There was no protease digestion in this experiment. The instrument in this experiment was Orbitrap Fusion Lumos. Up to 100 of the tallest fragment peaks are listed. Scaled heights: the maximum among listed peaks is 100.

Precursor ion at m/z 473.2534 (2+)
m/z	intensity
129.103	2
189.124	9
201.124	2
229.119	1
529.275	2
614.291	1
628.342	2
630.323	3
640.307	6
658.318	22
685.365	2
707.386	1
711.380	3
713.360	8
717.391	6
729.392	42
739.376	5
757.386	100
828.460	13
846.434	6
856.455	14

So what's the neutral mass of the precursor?
It comes to 944.492 Da, via (m/z − 1.00728) × 2.

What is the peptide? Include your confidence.
1. VEDRGTVVA [very strong, 99%]

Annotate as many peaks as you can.
* 189.124 = y2
* 201.124 = a2
* 229.119 = b2
* 630.323 = a6
* 640.307 = b6-H2O
* 658.318 = b6
* 717.391 = y7
* 729.392 = a7
* 739.376 = b7-H2O
* 757.386 = b7
* 828.460 = a8
* 846.434 = y8
* 856.455 = b8

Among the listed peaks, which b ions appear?
b2, b6, b7 and b8.

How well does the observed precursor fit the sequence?
theoretical_mz=473.2536; error=-0.5 ppm.

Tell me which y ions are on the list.
y2, y7 and y8.